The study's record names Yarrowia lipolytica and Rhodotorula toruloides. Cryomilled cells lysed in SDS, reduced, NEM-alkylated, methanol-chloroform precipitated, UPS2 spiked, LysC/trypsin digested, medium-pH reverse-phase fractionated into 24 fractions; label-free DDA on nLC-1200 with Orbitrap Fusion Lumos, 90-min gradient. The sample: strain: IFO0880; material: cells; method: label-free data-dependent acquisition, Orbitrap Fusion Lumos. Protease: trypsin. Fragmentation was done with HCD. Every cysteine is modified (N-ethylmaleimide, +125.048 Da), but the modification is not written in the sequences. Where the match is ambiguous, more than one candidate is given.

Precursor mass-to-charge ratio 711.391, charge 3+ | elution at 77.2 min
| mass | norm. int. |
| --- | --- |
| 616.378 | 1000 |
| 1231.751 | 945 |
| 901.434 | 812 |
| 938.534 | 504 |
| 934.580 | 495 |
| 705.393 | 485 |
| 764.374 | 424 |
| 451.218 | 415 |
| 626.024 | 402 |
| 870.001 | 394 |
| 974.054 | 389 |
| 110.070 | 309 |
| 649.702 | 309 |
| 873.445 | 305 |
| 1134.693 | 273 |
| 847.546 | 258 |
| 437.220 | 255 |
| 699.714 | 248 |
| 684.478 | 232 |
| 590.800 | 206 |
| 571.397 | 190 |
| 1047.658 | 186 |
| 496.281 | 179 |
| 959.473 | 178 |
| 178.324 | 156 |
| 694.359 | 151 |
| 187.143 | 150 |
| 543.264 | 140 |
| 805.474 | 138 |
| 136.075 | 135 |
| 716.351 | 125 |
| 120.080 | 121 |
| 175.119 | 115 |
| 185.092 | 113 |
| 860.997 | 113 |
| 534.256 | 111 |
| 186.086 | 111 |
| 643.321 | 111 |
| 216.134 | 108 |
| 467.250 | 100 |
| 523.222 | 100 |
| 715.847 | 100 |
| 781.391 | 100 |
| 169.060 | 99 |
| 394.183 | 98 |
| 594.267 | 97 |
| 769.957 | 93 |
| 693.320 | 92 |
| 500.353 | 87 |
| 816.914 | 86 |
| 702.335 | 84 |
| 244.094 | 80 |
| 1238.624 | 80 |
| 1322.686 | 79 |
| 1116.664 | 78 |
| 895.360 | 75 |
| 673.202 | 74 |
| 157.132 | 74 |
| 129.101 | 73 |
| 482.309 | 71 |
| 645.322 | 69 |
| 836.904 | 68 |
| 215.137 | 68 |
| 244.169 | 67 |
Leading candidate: GQAHEAGLHPSLSYLALIVR 99%
Mods: none | Calculated mass: 2131.1538 Da | Backbone bonds with an ion: 16 of 19 | Observed mass: 2131.151 Da | Residues whose order the peaks leave open: G1-Q2, G7-L8, I18-V19
Interpreted peaks:
- y11++, 616.378
- y11, 1231.751
- b9, 901.434
- y17++, 938.534
- y8, 934.580
- p-H2O+++, 705.393
- b8, 764.374
- b9++, 451.218
- y17+++, 626.024
- y16++, 870.001
- y18++, 974.054
- H immonium, 110.070
- y18+++, 649.702
- b17++, 873.445
- y10, 1134.693
- y7, 847.546
- y6, 684.478
- b12-H2O++, 590.800
- y5, 571.397
- y9, 1047.658
- b11++, 543.264
- y15++, 805.474
- Y immonium, 136.075
- b14-H2O++ M+1, 716.351
- y1, 175.119
- int. PS, 185.092
- y16-H2O++, 860.997
- b11-H2O++, 534.256
- b2, 186.086
- b13++, 643.321
- b5, 523.222
- b14-H2O++, 715.847
- b15++, 781.391
- b2-NH3, 169.060
- b4, 394.183
- b6, 594.267
- y14++, 769.957
- y4, 500.353
- b16++, 816.914
- y10-H2O, 1116.664